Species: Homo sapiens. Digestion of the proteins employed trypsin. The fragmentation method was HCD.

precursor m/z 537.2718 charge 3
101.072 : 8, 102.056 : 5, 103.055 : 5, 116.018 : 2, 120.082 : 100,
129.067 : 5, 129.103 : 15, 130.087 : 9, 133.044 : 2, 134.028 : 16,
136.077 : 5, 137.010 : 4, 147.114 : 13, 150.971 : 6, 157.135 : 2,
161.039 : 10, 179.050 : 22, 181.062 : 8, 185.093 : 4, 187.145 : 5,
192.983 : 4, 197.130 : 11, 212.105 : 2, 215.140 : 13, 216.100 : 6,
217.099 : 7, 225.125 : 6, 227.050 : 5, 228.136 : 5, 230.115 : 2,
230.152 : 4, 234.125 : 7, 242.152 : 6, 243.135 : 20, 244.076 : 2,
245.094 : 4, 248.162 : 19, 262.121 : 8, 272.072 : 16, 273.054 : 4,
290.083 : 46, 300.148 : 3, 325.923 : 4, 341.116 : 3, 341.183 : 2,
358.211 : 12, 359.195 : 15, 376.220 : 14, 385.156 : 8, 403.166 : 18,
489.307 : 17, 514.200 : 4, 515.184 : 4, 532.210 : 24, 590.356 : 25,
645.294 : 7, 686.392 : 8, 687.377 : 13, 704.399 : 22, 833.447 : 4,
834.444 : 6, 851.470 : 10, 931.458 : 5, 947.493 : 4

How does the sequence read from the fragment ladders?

Precursor neutral mass is 1608.794 Da (m/z 537.2718, charge state 3+).

From the C-terminus, the y series, with water plus one proton (19.018) as its origin:
y1 147.114: +128.096 = K
y2 248.162: +101.048 = T
y3 376.220: +128.058 = Q
y4 489.307: +113.087 = L/I
y5 590.356: +101.049 = T
y6 704.399: +114.043 = N
y7 851.470: +147.071 = F
From the final y ion to the whole peptide (MH+): 758.33 = a gap that this step does not resolve

Here is the b series, read from the N-terminus and starting from a proton (1.007):
b2 290.083: +289.076 = a gap that fits C(+57.02) + E (order open)
b3 403.166: +113.083 = L/I
b4 532.210: +129.044 = E
b5 645.294: +113.084 = L/I

Between the cleavages of b 645.294 and y 851.470, by the precursor mass: 114.04 = N

These steps get as far as {289.076}LELNFNTLQTK, leaving the gaps open. L = Leu or Ile.

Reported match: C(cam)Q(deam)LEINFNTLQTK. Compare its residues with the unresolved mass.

289.076: C(cam)Q(deam), 289.073 by calculation
Calculated mass 1608.782 Da; observed 1608.794 Da.

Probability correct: 0.99
Assigned peaks: 101.072 [immonium Q], 102.056 [immonium E], 120.082 [immonium F], 129.103 [y1-H2O], 130.087 [y1-NH3], 133.044 [a1], 147.114 [y1], 187.145 [int TL-CO], 197.130 [int TL-H2O], 212.105 [int QT-H2O], 215.140 [int TL], 216.100 [int NT], 228.136 [int IN], 230.115 [int QT], 230.152 [y2-H2O], 234.125 [int NF-CO], 242.152 [int LQ], 243.135 [int Q(deam)L], 248.162 [y2], 262.121 [int NF], 272.072 [b2-H2O], 273.054 [b2-NH3], 290.083 [b2], 358.211 [y3-H2O], 359.195 [y3-NH3], 376.220 [y3], 385.156 [b3-H2O], 403.166 [b3], 489.307 [y4], 514.200 [b4-H2O], 515.184 [b4-NH3], 532.210 [b4], 590.356 [y5], 645.294 [b5], 686.392 [y6-H2O], 687.377 [y6-NH3], 704.399 [y6], 834.444 [y7-NH3], 851.470 [y7], 947.493 [y8-H2O]